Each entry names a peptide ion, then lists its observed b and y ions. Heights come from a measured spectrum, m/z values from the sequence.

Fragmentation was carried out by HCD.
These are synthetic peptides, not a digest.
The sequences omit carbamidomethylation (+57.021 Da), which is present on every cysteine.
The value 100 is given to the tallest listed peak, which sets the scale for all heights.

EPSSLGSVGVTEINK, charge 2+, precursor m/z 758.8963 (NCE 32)
147.113 14 y1
227.103 7 b2
261.156 32 y2
374.240 21 y3
503.282 11 y4
514.251 4 b5
571.272 5 b6
604.330 36 y5
694.375 5 y14^2
703.398 8 y6
760.420 62 y7
859.488 23 y8
946.520 24 y9
1003.542 100 y10
1116.626 15 y11
1203.658 9 y12
1290.690 10 y13

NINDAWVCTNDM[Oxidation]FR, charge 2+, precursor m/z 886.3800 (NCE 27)
175.119 4 y1
228.134 28 b2
322.187 5 y2
342.177 6 b3
457.204 17 b4
469.223 8 y3
480.189 2 y7^2
528.241 21 b5
584.250 6 y4
622.763 3 y9^2
658.282 2 y10^2
698.293 15 y5
714.321 18 b6
772.816 3 y12^2
799.340 20 y6
813.389 13 b7
829.359 1 y13^2
959.371 100 y7
973.420 1 b8
1058.439 93 y8
1244.519 63 y9
1315.556 20 y10
1430.583 14 y11
1544.626 23 y12

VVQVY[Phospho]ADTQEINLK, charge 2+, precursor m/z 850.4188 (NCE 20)
147.113 4 y1
260.197 3 y2
327.203 33 b3
374.240 24 y3
426.271 16 b4
487.324 5 y4
616.366 10 y5
669.301 13 b5
687.321 4 y11^2
740.338 5 b6
751.350 100 y12^2
845.473 10 y7
956.412 5 b8
960.500 11 y8
1031.537 26 y9
1084.471 6 b9
1213.514 4 b10
1274.566 32 y10
1326.598 14 b11
1373.635 26 y11
1553.725 4 b13

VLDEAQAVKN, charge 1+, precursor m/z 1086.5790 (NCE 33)
213.160 16 b2
261.156 74 y2
328.187 47 b3
360.224 19 y3
431.261 32 y4
457.229 45 b4
528.266 66 b5
559.320 18 y5
630.357 17 y6
656.325 67 b6
727.362 100 b7
826.430 20 b8

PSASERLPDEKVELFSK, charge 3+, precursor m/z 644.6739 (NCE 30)
147.113 39 y1
185.092 8 b2
234.145 85 y2
343.161 4 b4
371.198 3 b7^2
381.213 37 y3
477.238 4 b9^2
494.297 28 y4
596.316 8 y10^2
605.807 16 b11^2
623.340 12 y5
655.341 20 b12^2
719.862 100 b13^2
722.408 11 y6
741.389 10 b7
776.404 78 b14^2
849.938 46 b15^2
893.455 44 b16^2
953.469 11 b9
1082.511 7 b10

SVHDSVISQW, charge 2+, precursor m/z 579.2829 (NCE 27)
205.097 88 y1
313.151 1 b6^2
324.167 8 b3
333.156 17 y2
369.693 8 b7^2
413.209 7 b8^2
420.188 15 y3
439.194 14 b4
477.238 4 b9^2
526.226 23 b5
533.272 3 y4
625.294 93 b6
738.378 100 b7
825.410 30 b8
953.469 48 b9

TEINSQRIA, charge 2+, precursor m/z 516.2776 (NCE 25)
231.098 98 b2
344.182 15 b3
359.240 12 y3
401.233 28 y7^2
415.212 21 b7^2
465.754 8 y8^2
471.754 23 b8^2
574.331 32 y5
688.374 82 y6
801.458 100 y7
829.416 11 b7

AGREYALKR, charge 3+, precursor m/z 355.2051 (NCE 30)
129.066 6 b2
175.119 63 y1
208.653 18 y3^2
244.171 9 y4^2
285.167 18 b3
289.140 8 b5^2
303.214 85 y2
325.703 13 y5^2
414.210 31 b4
416.298 97 y3
468.275 6 y7^2
487.335 51 y4
496.785 100 y8^2
577.273 42 b5
648.310 46 b6
650.398 5 y5
761.394 4 b7
779.441 6 y6

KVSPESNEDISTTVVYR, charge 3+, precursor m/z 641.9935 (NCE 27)
175.119 3 y1
228.171 5 b2
315.203 22 b3
319.187 2 y5^2
338.182 12 y2
369.711 5 y6^2
413.227 1 y7^2
436.211 4 b8^2
437.251 38 y3
493.725 18 b9^2
536.319 36 y4
541.298 11 b5
550.267 12 b10^2
593.783 13 b11^2
628.330 4 b6
637.367 51 y5
644.307 9 b12^2
738.414 42 y6
742.373 6 b7
805.389 2 y14^2
825.446 100 y7
871.416 8 b8
938.531 10 y8
986.443 96 b9
1053.557 6 y9
1099.527 23 b10
1186.559 7 b11
1287.606 4 b12

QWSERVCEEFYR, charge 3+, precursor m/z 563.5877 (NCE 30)
175.119 8 y1
338.182 5 y2
485.251 13 y3
579.772 13 y8^2
614.293 11 y4
644.293 13 y9^2
687.809 100 y10^2
743.336 9 y5
780.849 14 y11^2
903.367 7 y6
1002.435 3 y7